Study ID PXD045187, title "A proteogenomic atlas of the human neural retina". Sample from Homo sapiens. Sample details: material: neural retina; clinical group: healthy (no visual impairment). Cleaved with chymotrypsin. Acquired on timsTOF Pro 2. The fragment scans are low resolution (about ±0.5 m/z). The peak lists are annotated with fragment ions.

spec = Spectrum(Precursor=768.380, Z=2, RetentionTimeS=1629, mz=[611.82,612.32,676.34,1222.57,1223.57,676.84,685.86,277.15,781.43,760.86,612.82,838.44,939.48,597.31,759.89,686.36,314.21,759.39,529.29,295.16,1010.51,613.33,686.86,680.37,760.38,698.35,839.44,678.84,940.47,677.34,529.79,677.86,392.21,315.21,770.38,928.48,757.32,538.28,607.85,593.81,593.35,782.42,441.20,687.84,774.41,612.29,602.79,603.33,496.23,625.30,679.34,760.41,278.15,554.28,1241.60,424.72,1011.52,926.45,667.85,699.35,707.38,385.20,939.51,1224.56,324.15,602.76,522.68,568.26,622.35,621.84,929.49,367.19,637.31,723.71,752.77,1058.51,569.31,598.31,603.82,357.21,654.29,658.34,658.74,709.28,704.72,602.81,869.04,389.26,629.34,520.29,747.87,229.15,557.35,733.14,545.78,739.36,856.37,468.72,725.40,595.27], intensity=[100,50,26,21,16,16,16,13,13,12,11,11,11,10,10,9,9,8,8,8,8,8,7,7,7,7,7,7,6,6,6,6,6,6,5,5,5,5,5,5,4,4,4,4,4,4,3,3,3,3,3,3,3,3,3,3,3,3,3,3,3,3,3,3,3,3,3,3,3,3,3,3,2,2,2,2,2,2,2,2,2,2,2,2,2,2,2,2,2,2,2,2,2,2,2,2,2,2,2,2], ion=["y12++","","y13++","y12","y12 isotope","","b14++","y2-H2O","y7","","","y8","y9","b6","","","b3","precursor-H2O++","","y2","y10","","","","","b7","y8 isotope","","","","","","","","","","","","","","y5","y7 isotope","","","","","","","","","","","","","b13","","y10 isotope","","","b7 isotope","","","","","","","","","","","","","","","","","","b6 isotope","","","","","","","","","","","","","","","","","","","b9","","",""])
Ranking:
#1 ALEPDATGTSKGIEF - 99%
Chemical formula: C67H106N16O25 | Explained intensity: 46% | Backbone bonds with an ion: 10 of 14 | Protein: Protein SON (SON, P18583) | Taxon: Homo sapiens | Observed mass: 1534.745 Da